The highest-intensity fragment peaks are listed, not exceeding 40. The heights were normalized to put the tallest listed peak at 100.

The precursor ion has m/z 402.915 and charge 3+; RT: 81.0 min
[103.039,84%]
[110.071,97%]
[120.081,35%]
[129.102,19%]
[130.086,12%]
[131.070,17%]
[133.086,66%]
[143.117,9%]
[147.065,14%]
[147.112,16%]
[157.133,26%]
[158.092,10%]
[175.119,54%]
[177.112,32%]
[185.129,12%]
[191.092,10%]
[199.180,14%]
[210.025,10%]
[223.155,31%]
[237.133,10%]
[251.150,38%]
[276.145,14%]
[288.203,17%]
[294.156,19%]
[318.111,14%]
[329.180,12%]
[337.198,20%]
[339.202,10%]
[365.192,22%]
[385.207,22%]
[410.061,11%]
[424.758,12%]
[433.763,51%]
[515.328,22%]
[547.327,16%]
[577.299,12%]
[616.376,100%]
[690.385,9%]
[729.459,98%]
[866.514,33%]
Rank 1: IAGVHLTNILR
Confidence in the match: 99%
Other contenders: -
Modified residues: none
Formula: C54H95N17O14
Matched intensity: 60%
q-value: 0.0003
Protein: Inositol 2-dehydrogenase (DPMN_133387, A0A9D4FU63)
Position in protein: 23-33
Precursor neutral mass: 1205.723 Da
Residues the ladder does not order: G3-V4, N8-I9
Marked peaks: H immonium at 110.071, a2+ at 157.133, y1-NH3+ at 158.092, y1+ at 175.119, b2+ at 185.129, internal-HL-CO at 223.155, internal-VH at 237.133, internal-HL at 251.150, y2+ at 288.203, internal-GVH at 294.156, internal-LTN at 329.180, internal-AGVH at 365.192, y7-H2O++ at 424.758, y7++ at 433.763, y4+ at 515.328, y10++ at 547.327, y5+ at 616.376, y6+ at 729.459, y7+ at 866.514

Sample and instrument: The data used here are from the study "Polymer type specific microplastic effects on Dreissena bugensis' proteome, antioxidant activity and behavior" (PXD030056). Sampled organism(s): Dreissena rostriformis bugensis. Sample conditions: material: digestive gland. Proteolysis was carried out with trypsin. Source instrument: Q Exactive HF-X.